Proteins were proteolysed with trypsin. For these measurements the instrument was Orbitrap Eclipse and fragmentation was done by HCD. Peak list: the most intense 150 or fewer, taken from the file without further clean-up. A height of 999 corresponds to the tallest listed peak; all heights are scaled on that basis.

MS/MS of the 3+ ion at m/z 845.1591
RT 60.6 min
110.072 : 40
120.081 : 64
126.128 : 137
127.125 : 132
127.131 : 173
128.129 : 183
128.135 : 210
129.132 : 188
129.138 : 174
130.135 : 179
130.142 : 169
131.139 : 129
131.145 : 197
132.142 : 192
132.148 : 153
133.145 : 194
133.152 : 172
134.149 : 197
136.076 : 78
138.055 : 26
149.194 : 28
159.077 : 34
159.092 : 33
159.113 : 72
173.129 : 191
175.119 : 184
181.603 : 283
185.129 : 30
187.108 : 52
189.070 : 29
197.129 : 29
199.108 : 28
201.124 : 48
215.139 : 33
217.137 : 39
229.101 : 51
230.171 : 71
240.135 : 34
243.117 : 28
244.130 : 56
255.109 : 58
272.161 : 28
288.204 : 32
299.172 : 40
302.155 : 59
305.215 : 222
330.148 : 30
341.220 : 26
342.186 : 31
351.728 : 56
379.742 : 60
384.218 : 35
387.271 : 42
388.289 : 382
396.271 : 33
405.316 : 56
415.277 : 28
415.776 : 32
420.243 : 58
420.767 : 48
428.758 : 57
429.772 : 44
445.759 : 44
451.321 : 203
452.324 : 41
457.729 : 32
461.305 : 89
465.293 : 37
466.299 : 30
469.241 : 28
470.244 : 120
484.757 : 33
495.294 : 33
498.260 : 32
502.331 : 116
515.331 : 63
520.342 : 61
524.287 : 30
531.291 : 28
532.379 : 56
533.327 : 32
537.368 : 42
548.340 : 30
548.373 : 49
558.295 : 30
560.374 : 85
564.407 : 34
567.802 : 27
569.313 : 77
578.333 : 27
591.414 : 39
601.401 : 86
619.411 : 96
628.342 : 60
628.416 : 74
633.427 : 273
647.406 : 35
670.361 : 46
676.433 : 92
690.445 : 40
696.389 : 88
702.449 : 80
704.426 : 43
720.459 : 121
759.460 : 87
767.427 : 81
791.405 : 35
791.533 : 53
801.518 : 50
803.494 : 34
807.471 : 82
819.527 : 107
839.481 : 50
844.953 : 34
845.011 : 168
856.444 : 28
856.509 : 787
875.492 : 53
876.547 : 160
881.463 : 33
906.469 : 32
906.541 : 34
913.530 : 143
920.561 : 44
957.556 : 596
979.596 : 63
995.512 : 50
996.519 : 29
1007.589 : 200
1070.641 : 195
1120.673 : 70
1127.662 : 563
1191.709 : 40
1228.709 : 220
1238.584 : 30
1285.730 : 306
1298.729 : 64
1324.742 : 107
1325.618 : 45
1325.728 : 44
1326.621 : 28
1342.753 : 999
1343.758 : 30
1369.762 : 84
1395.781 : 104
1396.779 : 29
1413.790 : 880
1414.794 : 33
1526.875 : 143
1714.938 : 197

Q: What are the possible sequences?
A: {"TVK(tmtpro)SVGMIAGGTGITPMLQVIR": "high"}

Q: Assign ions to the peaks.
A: 126.128 [tag reporter], 127.125 [tag reporter], 127.131 [tag reporter], 128.129 [tag reporter], 128.135 [tag reporter], 129.132 [tag reporter], 129.138 [tag reporter], 130.135 [tag reporter], 130.142 [tag reporter], 131.139 [tag reporter], 131.145 [tag reporter], 132.142 [tag reporter], 132.148 [tag reporter], 133.145 [tag reporter], 133.152 [tag reporter], 134.149 [tag reporter], 159.077 [GT internal], 159.113 [SV-28 internal], 173.129 [a2], 175.119 [y1], 185.129 [IA internal], 187.108 [SV internal], 189.070 [GM internal], 197.129 [IT-18 internal], 199.108 [TP internal], 201.124 [b2], 215.139 [IT internal], 229.101 [PM internal], 244.130 [SVG internal], 272.161 [TGI internal], 288.204 [y2], 299.172 [IAGG internal], 302.155 [GMI internal], 305.215 [tag ion], 330.148 [TPM internal], 341.220 [LQV internal], 342.186 [PML internal], 351.728 [b4-18^2+], 387.271 [y3], 420.243 [y7-17^2+], 428.758 [y7^2+], 429.772 [b6-18^2+], 470.244 [PMLQ internal], 495.294 [b7-18^2+], 502.331 [K(tmtpro)S-18 internal], 515.331 [y4], 520.342 [K(tmtpro)S internal], 532.379 [VK(tmtpro) internal], 569.313 [PMLQV internal], 601.401 [VK(tmtpro)S-18 internal], 619.411 [VK(tmtpro)S internal], 628.416 [y5], 633.427 [b3], 676.433 [K(tmtpro)SVG internal], 702.449 [b4-18], 720.459 [b4], 759.460 [y6], 791.533 [a5], 801.518 [b5-18], 819.527 [b5], 839.481 [b15^2+], 856.509 [y7], 876.547 [b6], 957.556 [y8], 979.596 [a7], 1007.589 [b7], 1070.641 [y9], 1120.673 [b8], 1127.662 [y10], 1191.709 [b9], 1228.709 [y11], 1285.730 [y12], 1324.742 [y13-18], 1325.728 [y13-17], 1342.753 [y13], 1343.758 [y13 isotope], 1395.781 [y14-18], 1396.779 [y14-18 isotope], 1413.790 [y14], 1414.794 [y14 isotope], 1526.875 [y15], 1714.938 [y17]

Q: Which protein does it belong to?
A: NADH-cytochrome b5 reductase 3 (Cyb5r3, Q9DCN2), residues 171 to 192.

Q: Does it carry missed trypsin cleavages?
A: The number of missed sites is 1: after K3.

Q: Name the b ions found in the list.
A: b2, b3, b4, b5, b6, b7, b8, b9 and b15.